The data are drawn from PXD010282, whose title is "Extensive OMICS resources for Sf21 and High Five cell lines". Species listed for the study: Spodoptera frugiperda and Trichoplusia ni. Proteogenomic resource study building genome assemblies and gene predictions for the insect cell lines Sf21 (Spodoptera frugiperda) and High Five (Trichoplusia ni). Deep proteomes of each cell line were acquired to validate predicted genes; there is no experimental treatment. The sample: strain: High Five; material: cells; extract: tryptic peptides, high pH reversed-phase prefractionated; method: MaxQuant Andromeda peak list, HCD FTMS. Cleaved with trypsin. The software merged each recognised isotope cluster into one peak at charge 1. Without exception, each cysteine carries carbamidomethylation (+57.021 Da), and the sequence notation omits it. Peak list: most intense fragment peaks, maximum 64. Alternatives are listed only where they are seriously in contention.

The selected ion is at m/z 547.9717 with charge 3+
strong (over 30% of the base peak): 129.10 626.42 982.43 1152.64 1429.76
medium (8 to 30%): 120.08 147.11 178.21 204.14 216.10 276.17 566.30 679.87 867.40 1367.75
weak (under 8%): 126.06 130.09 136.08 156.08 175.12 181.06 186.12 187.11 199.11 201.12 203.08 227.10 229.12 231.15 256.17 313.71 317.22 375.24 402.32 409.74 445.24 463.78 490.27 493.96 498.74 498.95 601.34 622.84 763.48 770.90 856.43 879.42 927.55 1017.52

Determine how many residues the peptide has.
14 residues.

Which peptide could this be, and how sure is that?
  FKVDPEYHPLVIGK (99%)

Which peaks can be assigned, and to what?
imm F (120.08), y1-H2O (129.10), y1-NH3 (130.09), imm Y (136.08), y1 (147.11), y2-H2O (186.12), y2-NH3 (187.11), y2 (204.14), b2 (276.17), y6++ (313.71), y3 (317.22), b3 (375.24), y8++ (463.78), b4 (490.27), y13+++ (498.95), y6 (626.42), y7 (763.48), b7 (879.42), y10 (1152.64)